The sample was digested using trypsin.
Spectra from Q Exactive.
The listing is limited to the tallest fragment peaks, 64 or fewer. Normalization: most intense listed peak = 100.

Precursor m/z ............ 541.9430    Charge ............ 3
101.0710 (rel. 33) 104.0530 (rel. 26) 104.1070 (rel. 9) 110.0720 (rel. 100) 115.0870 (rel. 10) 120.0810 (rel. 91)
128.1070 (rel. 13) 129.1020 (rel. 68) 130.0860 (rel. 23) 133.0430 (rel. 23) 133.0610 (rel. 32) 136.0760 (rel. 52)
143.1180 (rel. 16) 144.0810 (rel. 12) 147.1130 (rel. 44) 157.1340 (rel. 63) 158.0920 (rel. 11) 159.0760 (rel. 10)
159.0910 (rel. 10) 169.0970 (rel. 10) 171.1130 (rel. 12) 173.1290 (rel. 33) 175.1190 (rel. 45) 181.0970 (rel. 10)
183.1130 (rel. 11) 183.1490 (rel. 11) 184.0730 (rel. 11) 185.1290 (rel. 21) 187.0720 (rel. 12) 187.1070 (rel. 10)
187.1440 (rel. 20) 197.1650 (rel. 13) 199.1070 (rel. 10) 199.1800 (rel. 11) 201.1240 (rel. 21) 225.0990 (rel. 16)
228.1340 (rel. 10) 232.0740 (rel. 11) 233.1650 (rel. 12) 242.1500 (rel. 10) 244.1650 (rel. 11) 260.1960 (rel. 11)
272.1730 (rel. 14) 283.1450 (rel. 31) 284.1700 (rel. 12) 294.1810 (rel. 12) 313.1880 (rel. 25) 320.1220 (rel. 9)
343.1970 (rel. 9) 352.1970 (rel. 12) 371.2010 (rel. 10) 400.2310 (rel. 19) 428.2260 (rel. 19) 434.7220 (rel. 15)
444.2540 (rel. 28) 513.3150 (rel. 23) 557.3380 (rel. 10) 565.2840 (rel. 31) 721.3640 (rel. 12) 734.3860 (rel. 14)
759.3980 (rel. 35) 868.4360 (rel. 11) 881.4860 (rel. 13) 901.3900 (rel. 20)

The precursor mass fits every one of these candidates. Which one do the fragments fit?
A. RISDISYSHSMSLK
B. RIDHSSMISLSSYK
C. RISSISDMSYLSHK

Answer: C, RISSISDMSYLSHK.

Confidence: secure
Interpreted peaks:
- 110.0720: immonium H
- 129.1020: y1-18
- 136.0760: immonium Y
- 147.1130: y1
- 759.3980: b7
- 444.2540: b4
- 104.0530: immonium M
- 130.0860: y1-17
- 734.3860: y6
- 284.1700: y2
- 557.3380: b5
- 371.2010: y3